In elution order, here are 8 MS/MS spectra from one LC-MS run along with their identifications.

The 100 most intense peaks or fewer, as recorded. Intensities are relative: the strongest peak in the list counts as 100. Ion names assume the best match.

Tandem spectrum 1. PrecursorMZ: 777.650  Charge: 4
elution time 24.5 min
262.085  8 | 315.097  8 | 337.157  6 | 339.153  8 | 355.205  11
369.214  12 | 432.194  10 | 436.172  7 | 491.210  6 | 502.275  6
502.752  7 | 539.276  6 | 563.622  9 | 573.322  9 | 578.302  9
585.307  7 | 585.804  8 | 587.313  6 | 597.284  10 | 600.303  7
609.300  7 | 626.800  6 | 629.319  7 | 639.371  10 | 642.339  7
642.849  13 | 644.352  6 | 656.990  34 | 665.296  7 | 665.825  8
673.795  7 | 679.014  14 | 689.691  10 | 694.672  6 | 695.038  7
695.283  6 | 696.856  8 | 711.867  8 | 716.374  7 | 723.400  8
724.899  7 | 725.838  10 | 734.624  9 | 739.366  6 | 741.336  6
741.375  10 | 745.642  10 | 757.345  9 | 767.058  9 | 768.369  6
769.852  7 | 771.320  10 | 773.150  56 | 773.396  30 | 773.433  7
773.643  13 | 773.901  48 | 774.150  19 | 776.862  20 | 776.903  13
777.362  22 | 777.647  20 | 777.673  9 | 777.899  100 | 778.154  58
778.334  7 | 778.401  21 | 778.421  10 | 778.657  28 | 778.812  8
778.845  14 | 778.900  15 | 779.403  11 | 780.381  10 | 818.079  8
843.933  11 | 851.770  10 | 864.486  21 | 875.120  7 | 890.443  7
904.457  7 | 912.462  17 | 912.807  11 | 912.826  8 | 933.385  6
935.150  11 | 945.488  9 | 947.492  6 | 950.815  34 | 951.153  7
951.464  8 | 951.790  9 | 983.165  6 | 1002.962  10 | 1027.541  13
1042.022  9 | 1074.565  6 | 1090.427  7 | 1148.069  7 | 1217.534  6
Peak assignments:
  573.32 y5
  864.49 y7
  1027.54 y8
  642.85 y11++
  818.08 y22+++
  950.82 y26+++
  665.83 b12++
  843.93 b16++
  912.46 b17++
  539.28 b5-H2O
  904.46 b8-NH3
  502.75 b9-H2O++
  600.30 b11-NH3++
  773.15 prec-H2O++++
  773.40 prec-NH3++++
  777.65 prec++++
  773.64 prec-NH3++++ iso1
  951.15 y26+++ iso1
Potential peptides:
1. EKDLAVHQTGHNSGVIHSGIYYKPESLK, probability 90%
Matched intensity: 23%
Bonds covered: 8 of 27
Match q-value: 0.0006
Protein match: L-2-hydroxyglutarate dehydrogenase, mitochondrial (L2HGDH, Q9H9P8)
Precursor neutral mass: 3106.571 Da

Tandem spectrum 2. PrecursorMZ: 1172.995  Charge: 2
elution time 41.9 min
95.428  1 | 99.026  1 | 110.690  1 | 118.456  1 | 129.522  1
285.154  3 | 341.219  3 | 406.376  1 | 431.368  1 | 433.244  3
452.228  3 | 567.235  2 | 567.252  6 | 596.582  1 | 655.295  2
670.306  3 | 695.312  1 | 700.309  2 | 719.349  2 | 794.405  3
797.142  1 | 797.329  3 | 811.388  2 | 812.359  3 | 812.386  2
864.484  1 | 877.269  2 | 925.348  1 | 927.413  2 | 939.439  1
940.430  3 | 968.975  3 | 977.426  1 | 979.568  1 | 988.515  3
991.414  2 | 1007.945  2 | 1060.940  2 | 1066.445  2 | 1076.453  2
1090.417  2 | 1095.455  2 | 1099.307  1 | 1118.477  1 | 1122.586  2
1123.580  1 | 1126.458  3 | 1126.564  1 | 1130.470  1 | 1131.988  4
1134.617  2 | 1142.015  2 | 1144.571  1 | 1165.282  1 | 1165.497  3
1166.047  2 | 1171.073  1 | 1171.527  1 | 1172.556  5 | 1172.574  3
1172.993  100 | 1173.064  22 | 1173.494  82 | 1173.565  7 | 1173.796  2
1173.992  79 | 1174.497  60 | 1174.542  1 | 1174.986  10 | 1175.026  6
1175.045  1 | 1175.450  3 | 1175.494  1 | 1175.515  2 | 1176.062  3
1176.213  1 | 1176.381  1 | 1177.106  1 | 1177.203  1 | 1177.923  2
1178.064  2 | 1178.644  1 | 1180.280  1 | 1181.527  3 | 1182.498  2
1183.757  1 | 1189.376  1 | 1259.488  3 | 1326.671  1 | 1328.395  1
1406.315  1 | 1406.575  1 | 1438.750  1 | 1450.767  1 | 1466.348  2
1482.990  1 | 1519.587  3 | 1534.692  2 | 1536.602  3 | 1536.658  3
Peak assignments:
  433.24 y4
  695.31 y6
  1259.49 y11
  1406.58 y12
  1060.94 y18++
  452.23 b4
  567.25 b5
  811.39 b7
  939.44 b8
  925.35 y8-NH3
Potential peptides:
1. SHNLDMIQFTESC[Carbamidomethyl]SM[Oxidation]DQSAK, probability 90%
Matched intensity: 4%
Bonds covered: 8 of 19
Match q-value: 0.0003
Protein match: Cathepsin E (CTSE, P14091)
Precursor neutral mass: 2343.975 Da

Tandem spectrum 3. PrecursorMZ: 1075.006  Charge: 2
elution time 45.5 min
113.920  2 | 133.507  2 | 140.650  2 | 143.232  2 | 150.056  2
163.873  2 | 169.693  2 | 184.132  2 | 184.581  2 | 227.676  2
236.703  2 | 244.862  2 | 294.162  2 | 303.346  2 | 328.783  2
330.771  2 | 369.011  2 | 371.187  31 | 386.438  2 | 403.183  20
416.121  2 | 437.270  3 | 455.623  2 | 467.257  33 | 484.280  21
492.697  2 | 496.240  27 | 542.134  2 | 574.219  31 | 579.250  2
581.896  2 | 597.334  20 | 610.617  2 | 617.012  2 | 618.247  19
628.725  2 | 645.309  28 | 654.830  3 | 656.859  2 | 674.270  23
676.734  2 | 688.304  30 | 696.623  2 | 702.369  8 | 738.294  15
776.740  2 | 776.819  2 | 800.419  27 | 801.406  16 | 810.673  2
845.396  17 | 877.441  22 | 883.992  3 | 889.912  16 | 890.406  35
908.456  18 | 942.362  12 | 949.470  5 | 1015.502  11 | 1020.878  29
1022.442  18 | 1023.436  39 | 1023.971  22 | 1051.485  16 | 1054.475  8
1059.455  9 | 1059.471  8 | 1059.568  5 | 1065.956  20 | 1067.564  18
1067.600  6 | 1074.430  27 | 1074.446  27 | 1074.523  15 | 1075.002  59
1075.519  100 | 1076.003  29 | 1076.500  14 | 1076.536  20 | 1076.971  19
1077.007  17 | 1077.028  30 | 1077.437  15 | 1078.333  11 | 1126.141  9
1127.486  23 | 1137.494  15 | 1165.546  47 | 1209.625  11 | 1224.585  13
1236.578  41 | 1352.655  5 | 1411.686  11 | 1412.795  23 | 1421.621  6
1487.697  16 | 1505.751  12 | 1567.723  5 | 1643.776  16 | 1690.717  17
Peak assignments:
  496.24 y4
  1165.55 y12
  1236.58 y13
  1505.75 y16
  889.91 y18++
  371.19 b3
  484.28 b4
  1487.70 y16-H2O
  467.26 b4-NH3
Potential peptides:
1. ELQIC[Carbamidomethyl]PATAGSGPAATQDFSK, probability 90%
Matched intensity: 17%
Bonds covered: 6 of 20
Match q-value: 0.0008
Protein match: Tyrosine-protein kinase ABL1 (ABL1, P00519)
Precursor neutral mass: 2147.997 Da

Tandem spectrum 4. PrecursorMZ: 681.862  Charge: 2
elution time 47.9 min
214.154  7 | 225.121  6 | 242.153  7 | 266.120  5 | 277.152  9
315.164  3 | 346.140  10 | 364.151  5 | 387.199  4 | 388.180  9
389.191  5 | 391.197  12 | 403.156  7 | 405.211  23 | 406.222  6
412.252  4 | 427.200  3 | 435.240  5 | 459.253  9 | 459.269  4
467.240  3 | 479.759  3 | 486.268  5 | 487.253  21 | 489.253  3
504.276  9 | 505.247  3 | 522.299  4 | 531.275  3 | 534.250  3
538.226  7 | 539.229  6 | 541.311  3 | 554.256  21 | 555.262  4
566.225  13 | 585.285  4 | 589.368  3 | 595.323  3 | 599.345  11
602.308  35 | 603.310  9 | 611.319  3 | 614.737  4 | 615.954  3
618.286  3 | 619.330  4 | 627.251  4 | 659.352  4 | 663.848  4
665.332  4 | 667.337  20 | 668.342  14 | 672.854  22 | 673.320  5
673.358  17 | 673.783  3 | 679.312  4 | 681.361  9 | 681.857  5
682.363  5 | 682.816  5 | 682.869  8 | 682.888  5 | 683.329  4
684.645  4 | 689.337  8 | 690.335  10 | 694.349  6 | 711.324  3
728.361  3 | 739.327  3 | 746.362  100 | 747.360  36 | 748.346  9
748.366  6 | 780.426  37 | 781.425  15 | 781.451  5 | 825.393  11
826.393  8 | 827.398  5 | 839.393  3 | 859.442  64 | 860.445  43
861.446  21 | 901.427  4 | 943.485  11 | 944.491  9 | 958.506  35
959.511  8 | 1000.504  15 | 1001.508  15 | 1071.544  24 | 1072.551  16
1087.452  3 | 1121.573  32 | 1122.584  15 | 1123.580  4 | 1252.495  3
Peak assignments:
  505.25 y4
  602.31 y5
  689.34 y6
  746.36 y7
  859.44 y8
  958.51 y9
  479.76 y9++
  1121.57 y10
  242.15 b2
  405.21 b3
  504.28 b4
  585.29 y5-NH3
  728.36 y7-H2O
  225.12 b2-NH3
  387.20 b3-H2O
  388.18 b3-NH3
  486.27 b4-H2O
  487.25 b4-NH3
  599.35 b5-H2O
  214.15 a2
  672.85 prec-H2O++
  681.86 prec++
  277.15 int. LY
  603.31 y5 iso1
  673.36 prec-H2O++ iso1
  682.36 prec++ iso1
  682.87 prec++ iso2
  747.36 y7 iso1
  748.37 y7 iso2
  860.45 y8 iso1
  861.45 y8 iso2
  959.51 y9 iso1
  1122.58 y10 iso1
  1123.58 y10 iso2
Potential peptides:
1. QLYVLGSPAMQR, probability 99%
Matched intensity: 56%
Bonds covered: 7 of 11
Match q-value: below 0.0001
Protein match: Ubiquitin-like modifier-activating enzyme 7 (UBA7, P41226)
Precursor neutral mass: 1361.709 Da
Probable second peptide in the scan: EYAGYLLYSER, 2+, precursor 682.33. Ions: b3 364.15, y4 554.26, y5 667.34, y6 780.43, y7 943.49, y8 1000.50, y9 1071.54

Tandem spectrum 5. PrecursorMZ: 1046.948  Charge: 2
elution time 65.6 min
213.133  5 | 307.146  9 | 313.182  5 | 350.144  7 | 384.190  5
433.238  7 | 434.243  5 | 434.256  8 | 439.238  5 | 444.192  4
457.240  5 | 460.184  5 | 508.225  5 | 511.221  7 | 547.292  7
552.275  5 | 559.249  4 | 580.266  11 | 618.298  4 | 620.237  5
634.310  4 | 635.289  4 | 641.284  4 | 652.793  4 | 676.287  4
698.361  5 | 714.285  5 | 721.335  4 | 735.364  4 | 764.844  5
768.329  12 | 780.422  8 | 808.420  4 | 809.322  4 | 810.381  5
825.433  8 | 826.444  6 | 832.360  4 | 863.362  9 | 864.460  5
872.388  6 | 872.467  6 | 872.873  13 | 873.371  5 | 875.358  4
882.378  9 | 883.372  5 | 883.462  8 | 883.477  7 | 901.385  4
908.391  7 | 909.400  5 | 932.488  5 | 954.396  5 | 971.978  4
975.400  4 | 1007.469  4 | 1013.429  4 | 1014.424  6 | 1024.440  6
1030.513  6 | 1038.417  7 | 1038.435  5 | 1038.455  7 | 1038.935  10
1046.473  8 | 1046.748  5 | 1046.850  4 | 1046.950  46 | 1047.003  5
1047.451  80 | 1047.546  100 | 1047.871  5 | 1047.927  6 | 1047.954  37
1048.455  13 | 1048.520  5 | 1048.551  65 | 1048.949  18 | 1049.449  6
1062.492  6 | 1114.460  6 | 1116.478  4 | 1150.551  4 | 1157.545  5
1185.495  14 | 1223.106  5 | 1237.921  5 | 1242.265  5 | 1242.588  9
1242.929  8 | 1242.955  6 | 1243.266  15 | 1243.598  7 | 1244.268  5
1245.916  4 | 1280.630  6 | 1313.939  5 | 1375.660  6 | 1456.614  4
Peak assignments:
  307.15 y2
  768.33 y6
  882.38 y7
  1013.43 y8
  1114.46 y9
  1185.50 y10
  1456.61 y13
  872.39 y15++
  350.14 b2
  809.32 b6
  908.39 b7
  863.36 y15-H2O++
  676.29 b5-H2O
  508.23 a3
  1038.44 prec-NH3++
  1046.95 prec++
  909.40 b7 iso1
  1038.94 prec-NH3++ iso1
  1047.45 prec++ iso1
Potential peptides:
1. WYWTGDVATMNEQGFC[Carbamidomethyl]K, probability 99%
Matched intensity: 27%
Bonds covered: 9 of 16
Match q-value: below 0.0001
Protein match: Medium-chain acyl-CoA ligase ACSF2, mitochondrial (ACSF2, Q96CM8)
Precursor neutral mass: 2091.881 Da

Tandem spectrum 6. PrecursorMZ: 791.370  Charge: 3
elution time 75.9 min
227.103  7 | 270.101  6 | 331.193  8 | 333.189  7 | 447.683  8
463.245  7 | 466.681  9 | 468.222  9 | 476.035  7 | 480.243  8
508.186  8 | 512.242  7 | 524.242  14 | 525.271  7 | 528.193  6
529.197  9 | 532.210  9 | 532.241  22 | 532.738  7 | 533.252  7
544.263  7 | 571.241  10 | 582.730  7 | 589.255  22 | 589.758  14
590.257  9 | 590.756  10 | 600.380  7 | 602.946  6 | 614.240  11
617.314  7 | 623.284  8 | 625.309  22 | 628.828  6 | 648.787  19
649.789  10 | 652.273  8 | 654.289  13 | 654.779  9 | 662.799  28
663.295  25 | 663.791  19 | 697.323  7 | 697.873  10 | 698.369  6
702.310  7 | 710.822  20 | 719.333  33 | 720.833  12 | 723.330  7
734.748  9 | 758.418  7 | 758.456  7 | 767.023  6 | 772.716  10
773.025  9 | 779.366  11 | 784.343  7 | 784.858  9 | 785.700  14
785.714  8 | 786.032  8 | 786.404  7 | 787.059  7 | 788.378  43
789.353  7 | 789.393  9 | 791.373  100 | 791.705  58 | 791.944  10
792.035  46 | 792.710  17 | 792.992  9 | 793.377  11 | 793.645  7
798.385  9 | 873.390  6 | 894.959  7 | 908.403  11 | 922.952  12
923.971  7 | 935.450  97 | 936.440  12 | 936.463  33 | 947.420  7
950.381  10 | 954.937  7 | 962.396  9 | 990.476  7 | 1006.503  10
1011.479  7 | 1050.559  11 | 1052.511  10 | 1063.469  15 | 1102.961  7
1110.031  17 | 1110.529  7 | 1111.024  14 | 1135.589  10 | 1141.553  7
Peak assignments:
  625.31 y5
  788.38 y6
  935.45 y7
  468.22 y7++
  922.95 y15++
  528.19 b5
  950.38 b9
  1063.47 b10
  532.24 b10++
  589.26 b11++
  662.80 b12++
  719.33 b13++
  466.68 b9-H2O++
  654.29 b12-NH3++
  710.82 b13-NH3++
  784.34 b14-NH3++
  947.42 b16-NH3++
  785.70 prec-NH3+++
  791.37 prec+++
  532.74 b10++ iso1
  589.76 b11++ iso1
  590.26 b11++ iso2
  590.76 b11++ iso3
  663.30 b12++ iso1
  663.79 b12++ iso2
  786.03 prec-NH3+++ iso1
  791.71 prec+++ iso1
  792.04 prec+++ iso2
Potential peptides:
1. GPDEEGVHEINFLFYYESVK, probability 90%
Matched intensity: 51%
Bonds covered: 8 of 19
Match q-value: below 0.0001
Protein match: Trafficking protein particle complex subunit 8 (TRAPPC8, Q9Y2L5)
Precursor neutral mass: 2371.088 Da

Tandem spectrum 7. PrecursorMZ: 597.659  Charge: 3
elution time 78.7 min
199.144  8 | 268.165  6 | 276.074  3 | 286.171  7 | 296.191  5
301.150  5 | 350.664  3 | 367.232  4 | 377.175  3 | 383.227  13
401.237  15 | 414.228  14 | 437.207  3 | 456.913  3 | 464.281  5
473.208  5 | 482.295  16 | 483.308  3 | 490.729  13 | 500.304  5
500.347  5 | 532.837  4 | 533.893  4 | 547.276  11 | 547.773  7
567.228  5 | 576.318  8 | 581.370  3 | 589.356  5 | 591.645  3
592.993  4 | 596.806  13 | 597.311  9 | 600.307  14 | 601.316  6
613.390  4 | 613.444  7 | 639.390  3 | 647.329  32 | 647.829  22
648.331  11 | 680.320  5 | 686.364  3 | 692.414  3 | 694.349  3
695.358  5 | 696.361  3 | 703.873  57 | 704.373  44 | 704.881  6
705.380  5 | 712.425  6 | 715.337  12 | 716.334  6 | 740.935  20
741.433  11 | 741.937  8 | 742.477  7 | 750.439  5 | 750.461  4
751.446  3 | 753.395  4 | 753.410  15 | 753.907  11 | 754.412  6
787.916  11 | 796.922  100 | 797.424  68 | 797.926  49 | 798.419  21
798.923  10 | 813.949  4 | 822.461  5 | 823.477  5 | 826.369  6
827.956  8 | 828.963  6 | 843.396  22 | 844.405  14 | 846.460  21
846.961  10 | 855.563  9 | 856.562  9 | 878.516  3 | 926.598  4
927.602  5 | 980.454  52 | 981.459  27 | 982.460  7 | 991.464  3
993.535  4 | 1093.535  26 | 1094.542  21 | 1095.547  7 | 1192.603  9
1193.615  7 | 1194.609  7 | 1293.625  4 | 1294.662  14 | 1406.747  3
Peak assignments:
  500.35 y4
  613.44 y5
  742.48 y6
  855.56 y7
  926.60 y8
  589.36 y10++
  712.43 y12++
  740.94 y13++
  822.46 y14++
  813.95 y14-NH3++
  694.35 b12-NH3++
  591.65 prec-H2O+++
  741.43 y13++ iso1
  741.94 y13++ iso2
  856.56 y7 iso1
Potential peptides:
1. M[Oxidation]YGFVNHALELLVIR, probability 90%
Matched intensity: 9%
Bonds covered: 9 of 14
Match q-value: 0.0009
Protein match: Guanylate cyclase soluble subunit beta-1 (GUCY1B1, Q02153)
Precursor neutral mass: 1789.955 Da

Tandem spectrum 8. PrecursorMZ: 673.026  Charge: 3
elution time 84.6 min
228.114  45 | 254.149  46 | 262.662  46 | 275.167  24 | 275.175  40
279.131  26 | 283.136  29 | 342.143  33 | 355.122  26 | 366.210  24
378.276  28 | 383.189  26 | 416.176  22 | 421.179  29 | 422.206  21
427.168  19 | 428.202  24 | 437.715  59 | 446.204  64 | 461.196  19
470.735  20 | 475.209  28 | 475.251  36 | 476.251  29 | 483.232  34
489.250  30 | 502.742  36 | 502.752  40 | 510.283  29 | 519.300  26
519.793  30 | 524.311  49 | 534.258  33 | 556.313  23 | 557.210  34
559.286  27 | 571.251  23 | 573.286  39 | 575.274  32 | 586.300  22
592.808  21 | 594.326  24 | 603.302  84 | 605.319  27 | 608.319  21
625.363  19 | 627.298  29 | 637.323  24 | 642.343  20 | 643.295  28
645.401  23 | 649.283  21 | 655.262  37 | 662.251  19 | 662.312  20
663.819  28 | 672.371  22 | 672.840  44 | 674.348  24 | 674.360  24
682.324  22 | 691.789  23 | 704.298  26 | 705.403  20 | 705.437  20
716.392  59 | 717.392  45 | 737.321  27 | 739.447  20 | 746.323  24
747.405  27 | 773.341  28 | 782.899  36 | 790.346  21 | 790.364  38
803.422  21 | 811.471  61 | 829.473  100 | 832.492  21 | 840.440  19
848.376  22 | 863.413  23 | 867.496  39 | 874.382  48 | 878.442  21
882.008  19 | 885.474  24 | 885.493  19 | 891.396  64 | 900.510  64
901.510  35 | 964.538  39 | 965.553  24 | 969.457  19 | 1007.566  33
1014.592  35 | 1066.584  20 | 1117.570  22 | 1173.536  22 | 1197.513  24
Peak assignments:
  275.18 y3
  475.25 y5
  603.30 y6
  716.39 y7
  829.47 y8
  900.51 y9
  461.20 b5
  790.36 b8
  891.40 b9
  1117.57 b11
  811.47 y8-H2O
  643.30 b7-H2O
  773.34 b8-NH3
  874.38 b9-NH3
  863.41 a9
  717.39 y7 iso1
  901.51 y9 iso1
Potential peptides:
1. QSSSASLETLLALLQAEGAK, probability 90%
Matched intensity: 26%
Bonds covered: 9 of 19
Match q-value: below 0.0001
Protein match: Vacuolar protein sorting-associated protein 37B (VPS37B, Q9H9H4)
Precursor neutral mass: 2016.056 Da

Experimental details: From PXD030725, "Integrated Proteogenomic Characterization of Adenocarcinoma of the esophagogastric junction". The analysed material came from Homo sapiens. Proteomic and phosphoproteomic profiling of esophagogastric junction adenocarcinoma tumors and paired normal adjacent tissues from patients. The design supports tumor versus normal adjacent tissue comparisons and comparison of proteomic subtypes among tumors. Sample details: material: esophagogastric junction tissue. Proteolysis: trypsin. Tandem mass spectra were obtained on autoflex.